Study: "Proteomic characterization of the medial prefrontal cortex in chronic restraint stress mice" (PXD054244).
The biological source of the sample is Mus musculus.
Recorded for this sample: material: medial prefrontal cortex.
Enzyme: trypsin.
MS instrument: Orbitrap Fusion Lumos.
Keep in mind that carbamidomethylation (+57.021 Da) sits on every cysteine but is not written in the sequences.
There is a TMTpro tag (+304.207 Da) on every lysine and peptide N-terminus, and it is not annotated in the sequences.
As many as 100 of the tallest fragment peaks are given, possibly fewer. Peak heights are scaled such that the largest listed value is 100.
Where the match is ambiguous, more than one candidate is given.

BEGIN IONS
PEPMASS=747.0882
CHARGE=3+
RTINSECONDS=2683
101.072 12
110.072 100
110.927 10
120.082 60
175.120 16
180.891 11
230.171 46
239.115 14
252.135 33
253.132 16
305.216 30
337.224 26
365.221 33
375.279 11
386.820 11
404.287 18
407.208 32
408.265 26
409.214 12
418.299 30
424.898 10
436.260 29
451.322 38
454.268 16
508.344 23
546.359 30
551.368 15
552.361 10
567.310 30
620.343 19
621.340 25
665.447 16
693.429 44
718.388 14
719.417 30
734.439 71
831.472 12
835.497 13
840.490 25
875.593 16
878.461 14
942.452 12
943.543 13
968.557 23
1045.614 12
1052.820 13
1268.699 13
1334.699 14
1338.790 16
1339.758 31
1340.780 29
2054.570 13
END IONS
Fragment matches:
451.32  y1
508.34  y2
734.44  y4
418.30  b1
546.36  b2
693.43  b3
840.49  b4
968.56  b5
101.07  imm. Q
110.07  imm. H
120.08  imm. F
305.22  intact tag
Suggested sequence: LQFFQIGEHTPEGK (high)
PTMs: only the fixed ones
Molecular formula: C91[13C]14H161N21[15N]4O28
Intensity explained: 39%
Bond coverage: 8 of 13
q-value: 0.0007
Order not fixed by the main ion series: I6-T10, P11-E12